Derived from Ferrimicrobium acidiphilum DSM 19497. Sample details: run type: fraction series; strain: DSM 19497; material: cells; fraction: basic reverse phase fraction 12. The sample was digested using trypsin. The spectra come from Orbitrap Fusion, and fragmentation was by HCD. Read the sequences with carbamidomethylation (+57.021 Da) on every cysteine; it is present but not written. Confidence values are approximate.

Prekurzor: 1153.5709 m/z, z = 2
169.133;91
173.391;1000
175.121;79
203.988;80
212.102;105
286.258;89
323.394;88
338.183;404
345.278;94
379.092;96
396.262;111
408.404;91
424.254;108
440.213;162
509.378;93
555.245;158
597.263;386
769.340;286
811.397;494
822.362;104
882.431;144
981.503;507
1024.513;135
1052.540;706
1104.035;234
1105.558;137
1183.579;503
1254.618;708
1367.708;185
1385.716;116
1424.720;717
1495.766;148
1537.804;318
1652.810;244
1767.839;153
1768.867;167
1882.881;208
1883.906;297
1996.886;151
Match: VPNLDDDLGLAMAGITIGSDYR
Confidence: almost certain, 99%
Other candidates: none found
Modifications: none; Molecular formula: C99H160N26O35S; Calculated mass: 2305.1260 Da; Mass error: +0.5 ppm; Intensity explained: 74%; Bonds covered: 15 of 21; Protein match: Dihydrolipoyl dehydrogenase (pdhD1, A0A0D8FUU0); Organism: Ferrimicrobium acidiphilum; Measured neutral mass: 2305.127 Da; Residues the ladder does not order: P2-L4, G14-I15, T16-I17, G18-D20
Peak assignments:
169.133;91 <a2>
173.391;1000 <none>
175.121;79 <y1>
203.988;80 <none>
212.102;105 <internal PN>
286.258;89 <none>
323.394;88 <none>
338.183;404 <y2>
345.278;94 <none>
379.092;96 <none>
396.262;111 <a4>
408.404;91 <none>
424.254;108 <b4>
440.213;162 <internal PNLD>
509.378;93 <none>
555.245;158 <internal PNLDD>
597.263;386 <y5>
769.340;286 <b7>
811.397;494 <y7>
822.362;104 <none>
882.431;144 <b8>
981.503;507 <y9>
1024.513;135 <none>
1052.540;706 <b10>
1104.035;234 <y21++>
1105.558;137 <b11-H2O>
1183.579;503 <y11>
1254.618;708 <b12>
1367.708;185 <y13>
1385.716;116 <none>
1424.720;717 <y14>
1495.766;148 <b15>
1537.804;318 <y15>
1652.810;244 <y16>
1767.839;153 <y17>
1768.867;167 <none>
1882.881;208 <y18>
1883.906;297 <none>
1996.886;151 <none>